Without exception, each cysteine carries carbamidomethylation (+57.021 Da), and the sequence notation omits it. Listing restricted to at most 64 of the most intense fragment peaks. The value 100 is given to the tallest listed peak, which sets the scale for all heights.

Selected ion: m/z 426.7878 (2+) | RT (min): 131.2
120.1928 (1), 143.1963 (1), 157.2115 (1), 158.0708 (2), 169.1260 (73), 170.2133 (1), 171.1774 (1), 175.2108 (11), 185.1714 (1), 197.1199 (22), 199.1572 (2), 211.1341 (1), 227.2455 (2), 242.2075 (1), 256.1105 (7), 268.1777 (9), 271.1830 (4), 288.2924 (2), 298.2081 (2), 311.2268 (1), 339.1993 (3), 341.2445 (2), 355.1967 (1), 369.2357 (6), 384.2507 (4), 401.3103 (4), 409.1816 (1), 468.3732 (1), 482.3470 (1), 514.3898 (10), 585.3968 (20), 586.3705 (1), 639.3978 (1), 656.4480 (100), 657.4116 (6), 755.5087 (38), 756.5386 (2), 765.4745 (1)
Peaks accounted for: a2 = 169.1260, b2 = 197.1199, y2-NH3 = 271.1830, int ALL = 298.2081, b4 = 339.1993, y3-NH3 = 384.2507, y4 = 514.3898, y5 = 585.3968, y6-NH3 = 639.3978, y6 = 656.4480, y7 = 755.5087
Plausible peptides:
#1 PVAALLLR: 99%
Mods: none
Backbone bonds with an ion: 4 of 7
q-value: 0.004
Peptide ends: one end was not made by the enzyme
Residues whose order the peaks leave open: L5-R8

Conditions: Enzymatic digestion was performed using trypsin. MS used: Orbitrap Fusion Lumos.